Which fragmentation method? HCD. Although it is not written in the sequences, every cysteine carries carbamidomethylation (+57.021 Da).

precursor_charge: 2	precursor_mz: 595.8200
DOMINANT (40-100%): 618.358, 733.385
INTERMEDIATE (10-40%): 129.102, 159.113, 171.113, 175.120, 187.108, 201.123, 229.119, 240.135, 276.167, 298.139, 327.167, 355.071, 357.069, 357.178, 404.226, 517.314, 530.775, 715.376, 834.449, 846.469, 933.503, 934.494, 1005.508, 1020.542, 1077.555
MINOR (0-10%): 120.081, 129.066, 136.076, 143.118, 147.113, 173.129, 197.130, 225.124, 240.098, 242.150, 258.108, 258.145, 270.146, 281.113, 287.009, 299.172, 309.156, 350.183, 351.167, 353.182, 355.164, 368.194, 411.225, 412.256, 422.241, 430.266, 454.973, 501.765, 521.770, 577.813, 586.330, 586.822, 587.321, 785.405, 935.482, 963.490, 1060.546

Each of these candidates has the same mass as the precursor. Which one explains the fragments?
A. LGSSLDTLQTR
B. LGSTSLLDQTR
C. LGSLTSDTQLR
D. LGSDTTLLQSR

Selected: A, LGSSLDTLQTR.

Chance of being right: 90%
Fragment matches: 143.12 a2 | 171.11 b2 | 173.13 int. SL-CO | 175.12 y1 | 201.12 int. SL | 229.12 int. LD | 240.14 b3-H2O | 242.15 int. LQ | 258.15 b3 | 276.17 y2 | 327.17 b4-H2O | 404.23 y3 | 501.77 y9-H2O++ | 517.31 y4 | 586.82 prec-H2O++ | 587.32 prec-H2O++ isotope | 618.36 y5 | 715.38 y6-H2O | 733.39 y6 | 846.47 y7 | 933.50 y8 | 1020.54 y9 | 1077.56 y10